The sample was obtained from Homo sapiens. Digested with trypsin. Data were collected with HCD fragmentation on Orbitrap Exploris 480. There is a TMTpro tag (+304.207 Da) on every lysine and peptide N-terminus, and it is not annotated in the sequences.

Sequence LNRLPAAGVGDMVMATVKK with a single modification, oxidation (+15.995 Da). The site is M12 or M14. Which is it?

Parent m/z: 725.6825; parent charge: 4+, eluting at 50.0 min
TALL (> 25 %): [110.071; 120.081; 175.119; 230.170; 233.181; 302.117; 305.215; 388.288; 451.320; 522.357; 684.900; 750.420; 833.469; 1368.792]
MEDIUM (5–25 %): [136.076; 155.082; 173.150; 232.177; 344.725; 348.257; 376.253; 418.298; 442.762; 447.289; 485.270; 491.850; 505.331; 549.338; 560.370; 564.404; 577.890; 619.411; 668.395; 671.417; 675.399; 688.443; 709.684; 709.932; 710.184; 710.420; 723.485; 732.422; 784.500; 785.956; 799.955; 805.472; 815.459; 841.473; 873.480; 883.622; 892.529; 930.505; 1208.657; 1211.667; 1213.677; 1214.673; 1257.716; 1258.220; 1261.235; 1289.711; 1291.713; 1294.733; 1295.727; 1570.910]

The location is M14: LNRLPAAGVGDMVM(ox)ATVKK. A fit to b12++ at 750.420 and b13++ at 799.955 is obtained with M14 and not with M12.

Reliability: 0.99
What each peak is: 451.32 is y1 | 883.62 is y2 | 491.85 is y3++ | 577.89 is y5++ | 418.30 is b1 | 688.44 is b3 | 344.73 is b3++ | 549.34 is b8++ | 1368.79 is b11 | 684.90 is b11++ | 750.42 is b12++ | 799.96 is b13++ | 873.48 is b14++ | 815.46 is y9-NH3++ | 671.42 is b3-NH3 | 784.50 is b4-NH3 | 709.68 is p-CH4SO++++ | 305.22 is cleaved tag | 709.93 is p-CH4SO++++ iso1 | 710.18 is p-CH4SO++++ iso2